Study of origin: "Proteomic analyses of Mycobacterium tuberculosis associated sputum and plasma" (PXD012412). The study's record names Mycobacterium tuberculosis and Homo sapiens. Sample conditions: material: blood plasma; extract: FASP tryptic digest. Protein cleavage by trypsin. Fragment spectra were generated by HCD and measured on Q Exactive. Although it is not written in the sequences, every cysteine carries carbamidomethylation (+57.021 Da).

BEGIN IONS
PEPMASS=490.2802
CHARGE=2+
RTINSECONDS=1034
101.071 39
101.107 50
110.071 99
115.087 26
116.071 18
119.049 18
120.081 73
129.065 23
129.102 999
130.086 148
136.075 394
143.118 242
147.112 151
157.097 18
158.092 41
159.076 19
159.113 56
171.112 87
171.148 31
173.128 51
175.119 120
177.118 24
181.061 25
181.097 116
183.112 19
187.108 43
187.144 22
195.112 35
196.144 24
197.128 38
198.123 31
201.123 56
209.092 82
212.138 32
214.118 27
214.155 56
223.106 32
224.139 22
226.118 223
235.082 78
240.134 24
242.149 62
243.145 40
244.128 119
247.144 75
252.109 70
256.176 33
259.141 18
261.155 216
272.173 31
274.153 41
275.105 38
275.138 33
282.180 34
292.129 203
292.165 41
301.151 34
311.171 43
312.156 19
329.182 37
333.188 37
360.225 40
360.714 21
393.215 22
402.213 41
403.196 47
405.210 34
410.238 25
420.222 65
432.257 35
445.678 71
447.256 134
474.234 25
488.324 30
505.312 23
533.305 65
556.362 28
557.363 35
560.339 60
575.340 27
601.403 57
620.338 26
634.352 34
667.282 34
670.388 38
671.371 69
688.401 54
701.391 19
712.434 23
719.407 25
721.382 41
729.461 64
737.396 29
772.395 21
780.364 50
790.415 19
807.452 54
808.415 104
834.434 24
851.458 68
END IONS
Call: KYQISVNK
Probability correct: 99%
Competing matches: none close
Calculated monoisotopic mass: 978.5498 Da
Matched intensity: 49%
Bond coverage: 7 of 7
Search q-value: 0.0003
From protein: Fibrinogen beta chain (FGB, P02675)
Location: 367-374
Organism: Homo sapiens
Peaks accounted for:
m/z 101.07: imm Q
m/z 101.11: a1
m/z 129.10: y1-H2O
m/z 130.09: y1-NH3
m/z 136.08: imm Y
m/z 147.11: y1
m/z 243.15: y2-H2O
m/z 244.13: y2-NH3
m/z 261.16: y2
m/z 274.15: b2-H2O
m/z 275.14: b2-NH3
m/z 292.17: b2
m/z 301.15: int(SVN)
m/z 311.17: int(QIS-H2O)
m/z 329.18: int(QIS)
m/z 360.23: y3
m/z 402.21: b3-H2O
m/z 403.20: b3-NH3
m/z 405.21: int(YQI)
m/z 420.22: b3
m/z 447.26: y4
m/z 505.31: a4
m/z 533.31: b4
m/z 560.34: y5
m/z 620.34: b5
m/z 670.39: y6-H2O
m/z 671.37: y6-NH3
m/z 688.40: y6
m/z 701.39: b6-H2O
m/z 719.41: b6
m/z 834.43: y7-NH3
m/z 851.46: y7